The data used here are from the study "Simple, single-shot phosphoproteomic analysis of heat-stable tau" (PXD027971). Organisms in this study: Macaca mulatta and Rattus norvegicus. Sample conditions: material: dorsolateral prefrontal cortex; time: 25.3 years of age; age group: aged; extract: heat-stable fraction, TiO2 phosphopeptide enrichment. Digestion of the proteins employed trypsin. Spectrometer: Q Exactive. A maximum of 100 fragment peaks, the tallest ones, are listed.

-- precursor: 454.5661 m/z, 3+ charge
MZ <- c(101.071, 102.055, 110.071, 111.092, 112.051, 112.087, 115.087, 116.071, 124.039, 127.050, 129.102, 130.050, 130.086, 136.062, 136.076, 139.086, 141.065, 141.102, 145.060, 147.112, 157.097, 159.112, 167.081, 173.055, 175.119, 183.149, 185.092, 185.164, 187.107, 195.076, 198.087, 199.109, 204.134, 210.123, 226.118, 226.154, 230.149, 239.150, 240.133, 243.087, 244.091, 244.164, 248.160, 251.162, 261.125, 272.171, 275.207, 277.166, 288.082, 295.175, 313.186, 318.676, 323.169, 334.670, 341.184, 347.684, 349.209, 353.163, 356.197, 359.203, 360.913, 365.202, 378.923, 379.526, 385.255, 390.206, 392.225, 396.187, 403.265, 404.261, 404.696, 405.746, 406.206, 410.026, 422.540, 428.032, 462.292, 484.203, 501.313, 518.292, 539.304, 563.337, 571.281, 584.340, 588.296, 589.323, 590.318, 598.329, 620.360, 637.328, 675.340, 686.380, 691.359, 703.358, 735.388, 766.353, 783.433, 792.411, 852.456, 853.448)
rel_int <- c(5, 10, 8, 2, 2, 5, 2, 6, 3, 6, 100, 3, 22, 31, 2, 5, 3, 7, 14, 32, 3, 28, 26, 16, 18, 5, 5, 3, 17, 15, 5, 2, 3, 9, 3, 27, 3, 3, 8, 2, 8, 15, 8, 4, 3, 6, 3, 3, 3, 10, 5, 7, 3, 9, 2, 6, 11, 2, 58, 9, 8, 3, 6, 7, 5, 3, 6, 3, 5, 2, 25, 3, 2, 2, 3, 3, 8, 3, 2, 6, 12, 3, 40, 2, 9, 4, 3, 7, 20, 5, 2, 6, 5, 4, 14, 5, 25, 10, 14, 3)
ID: VSPKS[Phospho]PPADQKK
Estimated confidence: 99%
Could also be: n/a
PTMs: phosphorylation on S5 | Molecular formula: C56H97N16O21P | Cleavages seen: 8 of 11
Assignments: 129.102 -> y1-H2O; 147.112 -> y1; 159.112 -> a2; 783.433 -> y7; 130.086 -> y1-NH3; 187.107 -> b2; 852.456 -> y8-H3PO4; 539.304 -> y10-H3PO4++; 295.175 -> SPK-H2O internal; 588.296 -> y10++; 686.380 -> y6; 518.292 -> y4; 392.225 -> y7++; 637.328 -> PPADQK internal; 101.071 -> imm Q; 385.255 -> y3-H2O; 313.186 -> SPK internal; 403.265 -> y3; 589.323 -> y5; 275.207 -> y2